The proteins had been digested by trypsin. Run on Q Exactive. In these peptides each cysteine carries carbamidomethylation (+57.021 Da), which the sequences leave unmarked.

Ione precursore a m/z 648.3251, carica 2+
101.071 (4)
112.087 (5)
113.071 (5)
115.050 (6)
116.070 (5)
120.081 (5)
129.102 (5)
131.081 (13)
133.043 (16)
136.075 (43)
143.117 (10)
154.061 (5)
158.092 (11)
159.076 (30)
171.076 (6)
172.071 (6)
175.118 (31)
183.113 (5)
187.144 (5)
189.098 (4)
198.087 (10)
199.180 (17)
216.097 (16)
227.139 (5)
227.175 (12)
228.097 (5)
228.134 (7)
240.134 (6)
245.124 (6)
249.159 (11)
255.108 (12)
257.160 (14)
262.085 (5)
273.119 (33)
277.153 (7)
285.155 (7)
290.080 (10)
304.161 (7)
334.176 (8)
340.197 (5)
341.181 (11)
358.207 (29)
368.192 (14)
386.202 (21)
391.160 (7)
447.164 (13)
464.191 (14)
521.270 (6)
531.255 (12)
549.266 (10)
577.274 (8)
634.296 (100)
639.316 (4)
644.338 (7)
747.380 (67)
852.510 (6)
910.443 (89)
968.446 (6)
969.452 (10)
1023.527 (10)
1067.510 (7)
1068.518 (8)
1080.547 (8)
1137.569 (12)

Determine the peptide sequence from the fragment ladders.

The precursor m/z of 648.3251 at charge 2+ translates to a neutral mass of 1294.636 Da.

y ions read from the C-terminal end; the starting point is water plus a proton (19.018):
y1 175.118: +156.100 = R
y2 304.161: +129.043 = E
y3 464.191: +160.030 = C(+57.02)
y4 577.274: +113.083 = L/I
y5 634.296: +57.022 = G
y6 747.380: +113.084 = L/I
y7 910.443: +163.063 = Y
y8 1023.527: +113.084 = L/I
y9 1080.547: +57.020 = G
y10 1137.569: +57.022 = G
End of the y ladder to MH+: 158.07 = a gap that could be A + S, or G + T

b ladder, starting at 1.007 for a proton, read from the N-terminus:
b2 159.076: +158.069 = a gap that could be A + S, or G + T
b3 216.097: +57.021 = G
b4 273.119: +57.022 = G
b5 386.202: +113.083 = L/I
b6 549.266: +163.064 = Y

Result: {158.069}GGLYLGLCER, incomplete where a mass is shown. L is written for L/I.

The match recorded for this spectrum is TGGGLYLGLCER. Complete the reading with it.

158.069 = TG (calculated 158.069)
Its calculated mass is 1294.634 Da, and the precursor gives 1294.636.

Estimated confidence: 0.99
Peak assignments: y1 +R 175.118, y2 +E 304.161, y3 +C 464.191, y4 +L 577.274, y5 +G 634.296, y6 +L 747.380, y7 +Y 910.443, y8 +L 1023.527, y9 +G 1080.547, y10 +G 1137.569, b2 +TG 159.076, b3 +G 216.097, b4 +G 273.119, b5 +L 386.202, b6 +Y 549.266, y1-NH3 158.092, y3-NH3 447.164, b3-H2O 198.087, b4-H2O 255.108, b5-H2O 368.192, b6-H2O 531.255, b7-H2O 644.338, a2 131.081, a4 245.124, a5 358.207, a6 521.270, precursor-H2O++ 639.316, int GG 115.050, int GGG 172.071, int GGL 228.134, int LY-CO 249.159, int CE-CO 262.085, int LY 277.153, int GGGL 285.155, int CE 290.080, int GLY 334.176, R-NH3 immonium 112.087, C(cam) immonium 133.043, Y immonium 136.075